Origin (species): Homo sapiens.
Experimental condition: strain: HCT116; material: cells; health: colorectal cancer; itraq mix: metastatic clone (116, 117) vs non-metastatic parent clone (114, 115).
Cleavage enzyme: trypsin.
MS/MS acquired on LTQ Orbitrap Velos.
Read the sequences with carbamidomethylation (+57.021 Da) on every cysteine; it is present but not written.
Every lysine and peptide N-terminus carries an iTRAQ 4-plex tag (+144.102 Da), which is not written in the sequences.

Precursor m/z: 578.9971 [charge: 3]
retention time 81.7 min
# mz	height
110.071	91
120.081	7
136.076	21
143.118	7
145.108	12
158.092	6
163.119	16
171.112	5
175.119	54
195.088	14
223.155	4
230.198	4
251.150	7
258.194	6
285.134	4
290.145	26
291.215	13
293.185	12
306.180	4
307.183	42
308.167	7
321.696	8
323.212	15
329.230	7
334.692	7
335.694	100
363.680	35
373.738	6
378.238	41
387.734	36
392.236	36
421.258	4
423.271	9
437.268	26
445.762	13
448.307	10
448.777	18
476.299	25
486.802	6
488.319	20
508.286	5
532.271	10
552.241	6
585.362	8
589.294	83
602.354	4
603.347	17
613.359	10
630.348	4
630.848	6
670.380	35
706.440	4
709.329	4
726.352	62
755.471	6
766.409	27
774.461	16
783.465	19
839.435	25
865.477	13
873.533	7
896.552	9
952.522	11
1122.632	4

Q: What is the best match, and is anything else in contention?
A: LAFHGILLHGLEDR, probability 0.99

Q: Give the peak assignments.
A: {"b5²⁺": 335.694, "immonium H": 110.071, "y5": 589.294, "y6": 726.352, "y1": 175.119, "b4²⁺": 307.183, "b6²⁺": 392.236, "b5": 670.380, "y6²⁺": 363.680, "y2": 290.145, "b3": 476.299, "y7": 839.435, "b6": 783.465, "b7²⁺": 448.777, "internal HG": 195.088, "tag ion": 145.108, "y8": 952.522, "y4": 532.271, "a3": 448.307, "b4": 613.359, "b7": 896.552, "a4": 585.362, "immonium F": 120.081, "internal GI-CO": 143.118, "internal LH": 251.150, "internal HGI": 308.167, "b2": 329.230, "y1-NH3": 158.092, "y11²⁺ isotope": 630.848, "b1": 258.194, "a6": 755.471, "internal GI": 171.112, "y6-NH3": 709.329, "internal LH-CO": 223.155, "internal FH": 285.134, "a1": 230.198, "y11²⁺": 630.348, "y10": 1122.632, "internal HGIL": 421.258, "b10²⁺": 602.354}